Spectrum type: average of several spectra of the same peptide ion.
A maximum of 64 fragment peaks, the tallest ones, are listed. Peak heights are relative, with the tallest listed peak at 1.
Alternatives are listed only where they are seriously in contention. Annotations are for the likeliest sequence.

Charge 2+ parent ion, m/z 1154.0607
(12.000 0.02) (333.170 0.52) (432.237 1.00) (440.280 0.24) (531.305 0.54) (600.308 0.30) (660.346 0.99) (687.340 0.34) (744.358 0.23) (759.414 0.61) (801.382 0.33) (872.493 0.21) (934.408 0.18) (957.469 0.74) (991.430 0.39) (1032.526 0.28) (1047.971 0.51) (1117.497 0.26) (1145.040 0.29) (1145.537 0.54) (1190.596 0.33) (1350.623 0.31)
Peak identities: 333.170 (y3 +EGK), 432.237 (y4 +V), 531.305 (y5 +V), 660.346 (y6 +E), 759.414 (y7 +V), 872.493 (y8 +I), 1032.526 (y9 +C(+57.02)), 1190.596 (y11 +GT), 1350.623 (y12 +C(+57.02)), 934.408 (y18(2+)), 991.430 (y19(2+) +N), 1047.971 (y20(2+) +L), 440.280 (b4), 600.308 (b5 +C(+57.02)), 687.340 (b6 +S), 744.358 (b7 +G), 801.382 (b8 +G), 957.469 (b10 +GV), 1117.497 (b11 +C(+57.02)), 1145.040 (parent-18(2+)), 1145.537 (parent-17(2+))
Top hit: VLLNC(+57.02)SGGGVC(+57.02)GTC(+57.02)IVEVVEGK [99%]
Modified residues: carbamidomethylation on C5, carbamidomethylation on C11 and carbamidomethylation on C14
Molecular formula: C95H163N27O33S3
Calculated mass: 2306.1069 Da
Share of listed intensity explained: 100%
Cleavages seen: 16 of 21
Stretches of unproven order: V1-L2, G9-V10, G12-T13, E20-K22

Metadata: The sample was obtained from Zea mays. The method of fragmentation was CID.